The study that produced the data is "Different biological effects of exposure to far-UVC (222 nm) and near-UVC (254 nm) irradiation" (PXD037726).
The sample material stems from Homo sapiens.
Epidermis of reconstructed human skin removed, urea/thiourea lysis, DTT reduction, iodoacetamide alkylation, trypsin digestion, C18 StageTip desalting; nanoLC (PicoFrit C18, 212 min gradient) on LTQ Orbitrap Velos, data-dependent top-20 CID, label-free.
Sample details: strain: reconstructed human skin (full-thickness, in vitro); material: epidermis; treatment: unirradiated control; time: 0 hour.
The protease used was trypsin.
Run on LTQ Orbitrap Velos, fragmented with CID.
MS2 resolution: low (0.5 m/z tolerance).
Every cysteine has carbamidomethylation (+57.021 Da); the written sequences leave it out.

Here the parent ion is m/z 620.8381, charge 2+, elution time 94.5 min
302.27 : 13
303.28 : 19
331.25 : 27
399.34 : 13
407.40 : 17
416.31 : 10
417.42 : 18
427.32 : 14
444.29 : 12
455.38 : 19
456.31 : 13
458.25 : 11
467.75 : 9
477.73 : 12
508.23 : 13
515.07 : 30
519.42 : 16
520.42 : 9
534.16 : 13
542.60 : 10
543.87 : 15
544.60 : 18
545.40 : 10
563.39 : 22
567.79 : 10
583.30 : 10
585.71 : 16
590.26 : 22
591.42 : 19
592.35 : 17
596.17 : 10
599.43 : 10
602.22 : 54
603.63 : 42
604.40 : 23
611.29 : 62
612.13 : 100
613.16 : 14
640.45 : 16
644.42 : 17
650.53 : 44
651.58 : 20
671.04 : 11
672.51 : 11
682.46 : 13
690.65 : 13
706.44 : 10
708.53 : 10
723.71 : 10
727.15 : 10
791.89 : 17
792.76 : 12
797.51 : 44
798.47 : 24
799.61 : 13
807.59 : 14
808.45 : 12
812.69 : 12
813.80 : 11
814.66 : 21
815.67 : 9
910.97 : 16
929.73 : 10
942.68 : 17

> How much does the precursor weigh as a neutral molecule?
Using (m/z − 1.00728) × 2, the mass is 1239.662 Da.

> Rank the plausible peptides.
SNELFGSVIFK
Confidence in the match: very likely, 95%
Competing matches: none close

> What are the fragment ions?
{"303.28": "a3", "331.25": "b3", "407.40": "y3", "416.31": "a4", "427.32": "b4-NH3", "444.29": "b4", "612.13": "precursor-H2O++", "650.53": "y6", "651.58": "y6 M+1", "797.51": "y7", "798.47": "y7 M+1"}

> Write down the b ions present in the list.
b3 and b4.